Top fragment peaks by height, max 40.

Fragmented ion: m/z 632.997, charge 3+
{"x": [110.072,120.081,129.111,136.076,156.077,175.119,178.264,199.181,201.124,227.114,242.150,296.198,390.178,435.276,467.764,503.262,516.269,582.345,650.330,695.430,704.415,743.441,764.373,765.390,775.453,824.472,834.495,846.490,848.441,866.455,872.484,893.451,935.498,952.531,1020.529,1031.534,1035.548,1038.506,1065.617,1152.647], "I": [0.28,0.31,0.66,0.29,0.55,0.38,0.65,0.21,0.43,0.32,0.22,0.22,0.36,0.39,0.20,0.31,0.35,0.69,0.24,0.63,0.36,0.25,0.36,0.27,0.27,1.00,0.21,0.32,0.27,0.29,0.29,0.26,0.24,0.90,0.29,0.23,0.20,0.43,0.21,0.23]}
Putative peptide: LLGHWGTTPGLNFLYAH (possible, 50%); LLGHWGTTPGLNFIYAH (possible, 50%)
Identified fragments (top candidate):
156.077 y1
227.114 y2
390.178 y3
503.262 y4
650.330 y5
764.373 y6
1031.534 y9
516.269 y9(2+)
866.455 b8
1020.529 b10
848.441 b8-H2O
199.181 a2
110.072 Imm-H
120.081 Imm-F
136.076 Imm-Y

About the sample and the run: Sampled organism(s): Rhizobium etli CFN 42. Cells lysed in urea/CHAPS, reduced, alkylated with IAA, ethanol-precipitated, lysines chemically acetylated, trypsin-digested, SDC removed; nano-LC-MS/MS on Orbitrap, MaxQuant label-free identification. Recorded for this sample: strain: CFN42; material: free-living cells; setting: free-living culture; time: 6 h growth; medium: minimal medium with ammonium chloride and succinate. Protease: trypsin. Instrument: LTQ, HCD.